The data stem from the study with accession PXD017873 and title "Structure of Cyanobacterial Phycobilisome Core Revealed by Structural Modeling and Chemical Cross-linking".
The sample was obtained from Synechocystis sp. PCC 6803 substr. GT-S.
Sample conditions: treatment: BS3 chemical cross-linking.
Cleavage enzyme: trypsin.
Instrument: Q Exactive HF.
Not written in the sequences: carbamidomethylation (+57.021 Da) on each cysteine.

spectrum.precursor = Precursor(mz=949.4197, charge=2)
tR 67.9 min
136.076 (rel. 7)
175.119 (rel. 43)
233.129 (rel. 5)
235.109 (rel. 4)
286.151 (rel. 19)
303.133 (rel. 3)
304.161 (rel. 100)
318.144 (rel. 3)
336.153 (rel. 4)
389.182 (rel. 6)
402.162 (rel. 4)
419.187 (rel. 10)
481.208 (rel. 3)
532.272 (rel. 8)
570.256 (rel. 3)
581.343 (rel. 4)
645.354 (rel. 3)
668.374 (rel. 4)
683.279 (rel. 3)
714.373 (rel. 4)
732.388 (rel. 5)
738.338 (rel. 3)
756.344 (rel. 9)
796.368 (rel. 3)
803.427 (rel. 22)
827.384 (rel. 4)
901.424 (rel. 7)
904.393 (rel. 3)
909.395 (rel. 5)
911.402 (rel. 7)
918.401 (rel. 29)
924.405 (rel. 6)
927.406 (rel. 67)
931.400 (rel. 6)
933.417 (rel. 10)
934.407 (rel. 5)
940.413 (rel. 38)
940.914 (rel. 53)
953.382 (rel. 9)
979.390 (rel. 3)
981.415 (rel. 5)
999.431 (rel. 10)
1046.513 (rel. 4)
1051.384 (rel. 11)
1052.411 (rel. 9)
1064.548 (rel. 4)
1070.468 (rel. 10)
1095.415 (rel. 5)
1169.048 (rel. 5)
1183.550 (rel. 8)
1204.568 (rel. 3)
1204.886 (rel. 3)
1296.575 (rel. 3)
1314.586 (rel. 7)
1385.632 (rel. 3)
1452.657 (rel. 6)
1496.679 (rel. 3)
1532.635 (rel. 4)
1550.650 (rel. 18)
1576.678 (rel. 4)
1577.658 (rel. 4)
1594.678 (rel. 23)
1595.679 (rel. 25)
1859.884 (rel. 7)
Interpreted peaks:
175.12  y1
304.16  y2
419.19  y3
532.27  y4
645.35  y5
732.39  y6
803.43  y7
235.11  b2
336.15  b3
570.26  b5
1095.42  b10
1594.68  b15
286.15  y2-H2O
402.16  y3-NH3
714.37  y6-H2O
318.14  b3-H2O
481.21  b4-H2O
683.28  b6-H2O
796.37  b7-H2O
1576.68  b15-H2O
940.41  precursor-H2O++
940.91  precursor-NH3++
136.08  Imm-Y
1595.68  b15 isotope
Proposed peptides:
1. YATYAMLAGDASILDER with a calcium ion in place of two protons (+37.947 Da) (unlocalised) [fairly confident]
Protein: Allophycocyanin beta chain (apcB, Q01952)
Residues: 91-107
Organism: Synechocystis sp.
Measured neutral mass: 1896.825 Da